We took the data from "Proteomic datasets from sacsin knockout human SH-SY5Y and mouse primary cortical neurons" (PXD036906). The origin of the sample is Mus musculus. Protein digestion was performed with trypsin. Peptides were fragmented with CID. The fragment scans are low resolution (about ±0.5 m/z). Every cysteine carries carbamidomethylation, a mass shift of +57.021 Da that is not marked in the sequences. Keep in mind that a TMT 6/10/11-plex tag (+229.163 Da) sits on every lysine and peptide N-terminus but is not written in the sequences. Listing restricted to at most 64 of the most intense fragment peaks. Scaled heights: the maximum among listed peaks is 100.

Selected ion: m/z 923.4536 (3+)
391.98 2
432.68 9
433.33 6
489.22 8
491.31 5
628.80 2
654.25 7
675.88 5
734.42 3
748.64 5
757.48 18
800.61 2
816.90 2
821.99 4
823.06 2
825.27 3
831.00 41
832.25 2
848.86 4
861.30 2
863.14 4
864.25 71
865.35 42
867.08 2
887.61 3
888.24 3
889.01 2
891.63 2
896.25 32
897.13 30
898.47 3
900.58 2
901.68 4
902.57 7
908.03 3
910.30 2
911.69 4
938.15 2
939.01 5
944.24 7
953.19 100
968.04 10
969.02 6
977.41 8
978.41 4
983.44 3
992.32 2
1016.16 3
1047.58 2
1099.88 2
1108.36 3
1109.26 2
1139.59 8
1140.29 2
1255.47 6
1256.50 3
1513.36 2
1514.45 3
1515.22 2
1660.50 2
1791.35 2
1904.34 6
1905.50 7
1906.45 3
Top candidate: YQTDCAPNNGYFMIPLYDK, probability 99%
Molecular formula: C120[13C]8H188N26[15N]2O36S2 | Monoisotopic mass: 2767.3392 Da | Precursor mass error: -0.1 ppm | Intensity explained: 71% | Taxon: Mus musculus | Observed mass: 2767.339 Da | Stretches of unproven order: Y1-D4, C5-A6, P7-G10, P15-L16, D18-K19
Assigned peaks:
- b14++, 953.19
- y5, 864.25
- y5 isotope, 865.35
- b12++, 831.00
- b13++, 896.25
- b11++, 757.48
- b6, 968.04
- y5++, 432.68
- y6++, 489.22
- y6, 977.41
- b17++, 1139.59
- y3, 654.25
- b6 isotope, 969.02
- y8, 1255.47
- b10++, 675.88
- y6 isotope, 978.41
- y7, 1108.36
- y8 isotope, 1256.50
- y15++, 1016.16
- b11, 1513.36
- y7 isotope, 1109.26
- b12, 1660.50